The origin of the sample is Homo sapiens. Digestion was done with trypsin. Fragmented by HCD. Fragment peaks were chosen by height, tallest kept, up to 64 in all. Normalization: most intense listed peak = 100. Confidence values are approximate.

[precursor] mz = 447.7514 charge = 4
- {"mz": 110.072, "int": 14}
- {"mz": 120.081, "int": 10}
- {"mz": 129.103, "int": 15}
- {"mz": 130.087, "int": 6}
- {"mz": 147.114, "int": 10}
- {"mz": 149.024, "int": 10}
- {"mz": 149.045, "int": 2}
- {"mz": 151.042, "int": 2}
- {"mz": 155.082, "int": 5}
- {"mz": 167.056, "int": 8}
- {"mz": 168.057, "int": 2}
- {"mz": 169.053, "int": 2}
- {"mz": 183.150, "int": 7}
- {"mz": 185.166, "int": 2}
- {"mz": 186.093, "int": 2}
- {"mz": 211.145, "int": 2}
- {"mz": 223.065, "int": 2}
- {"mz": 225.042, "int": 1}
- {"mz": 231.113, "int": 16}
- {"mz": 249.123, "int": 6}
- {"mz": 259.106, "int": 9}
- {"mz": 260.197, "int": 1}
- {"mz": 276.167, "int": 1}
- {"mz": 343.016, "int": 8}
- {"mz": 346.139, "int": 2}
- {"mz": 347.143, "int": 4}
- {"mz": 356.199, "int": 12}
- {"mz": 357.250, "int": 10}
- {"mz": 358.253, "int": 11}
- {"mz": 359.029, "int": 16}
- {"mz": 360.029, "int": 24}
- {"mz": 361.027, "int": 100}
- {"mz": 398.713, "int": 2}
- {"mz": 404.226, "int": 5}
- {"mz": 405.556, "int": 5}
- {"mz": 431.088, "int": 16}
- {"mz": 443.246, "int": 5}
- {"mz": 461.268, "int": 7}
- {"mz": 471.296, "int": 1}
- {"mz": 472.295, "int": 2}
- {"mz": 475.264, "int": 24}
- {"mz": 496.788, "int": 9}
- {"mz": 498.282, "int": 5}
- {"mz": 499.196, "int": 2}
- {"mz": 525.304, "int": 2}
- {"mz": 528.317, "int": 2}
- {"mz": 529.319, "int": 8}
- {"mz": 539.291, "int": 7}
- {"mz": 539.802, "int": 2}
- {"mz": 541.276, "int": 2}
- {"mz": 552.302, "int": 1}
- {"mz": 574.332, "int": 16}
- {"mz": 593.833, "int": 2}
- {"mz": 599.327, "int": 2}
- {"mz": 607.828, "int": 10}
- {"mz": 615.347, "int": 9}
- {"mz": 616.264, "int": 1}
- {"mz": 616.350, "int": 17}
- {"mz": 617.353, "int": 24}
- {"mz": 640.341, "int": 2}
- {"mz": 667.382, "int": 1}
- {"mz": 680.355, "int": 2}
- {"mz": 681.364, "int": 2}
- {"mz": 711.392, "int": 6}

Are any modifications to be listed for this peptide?
Yes; cyclisation to pyroglutamate on the N-terminus.

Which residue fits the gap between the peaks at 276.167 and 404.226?
The gap equals 128.059 and corresponds to glutamine (Q), which has a residue mass of 128.059.

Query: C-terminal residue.
Arginine, i.e. R.

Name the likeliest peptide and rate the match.
  [-17.0265]-QAIKDKEAPLHVAQTR: 99%

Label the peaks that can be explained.
110.072 → imm. H
155.082 → a(2)
276.167 → y(2)
356.199 → y(6)(2+)
398.713 → b(7)(2+)
404.226 → y(3)
405.556 → b(11)(3+)
443.246 → parent-H2O(4+)
461.268 → y(8)(2+)
475.264 → y(4)
496.788 → y(9)(2+)
498.282 → y(13)(3+)
539.291 → b(5)
552.302 → y(10)-H2O(2+)
574.332 → y(5)
607.828 → b(11)(2+)
616.350 → y(11)-H2O(2+)
667.382 → b(6)
711.392 → y(6)